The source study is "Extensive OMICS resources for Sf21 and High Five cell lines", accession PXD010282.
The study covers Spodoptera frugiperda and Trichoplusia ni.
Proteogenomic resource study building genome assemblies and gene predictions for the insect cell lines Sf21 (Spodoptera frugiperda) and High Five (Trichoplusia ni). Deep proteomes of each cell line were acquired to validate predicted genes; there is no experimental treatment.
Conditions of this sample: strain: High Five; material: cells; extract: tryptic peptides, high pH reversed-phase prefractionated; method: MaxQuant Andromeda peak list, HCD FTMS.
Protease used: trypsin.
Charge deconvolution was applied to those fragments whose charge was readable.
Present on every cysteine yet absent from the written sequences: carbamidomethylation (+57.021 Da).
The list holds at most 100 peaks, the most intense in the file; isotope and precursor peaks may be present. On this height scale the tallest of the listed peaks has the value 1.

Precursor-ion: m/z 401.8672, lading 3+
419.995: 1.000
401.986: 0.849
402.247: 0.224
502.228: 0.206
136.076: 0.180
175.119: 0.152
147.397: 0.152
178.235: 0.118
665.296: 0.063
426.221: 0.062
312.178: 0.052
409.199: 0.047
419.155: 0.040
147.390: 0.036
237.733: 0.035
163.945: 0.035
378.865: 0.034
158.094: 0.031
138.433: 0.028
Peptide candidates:
* DRTEYLNHR: 99%
Modified residues: none
Error: +0.4 ppm
Share of listed intensity explained: 22%
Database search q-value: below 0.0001
Stretches of unproven order: D1-E4, Y5-L6
Marked peaks: y1 at 175.119, y2 at 312.178, y3 at 426.221, b4 at 502.228, y1-NH3 at 158.094, y3-NH3 at 409.199, Imm-Y at 136.076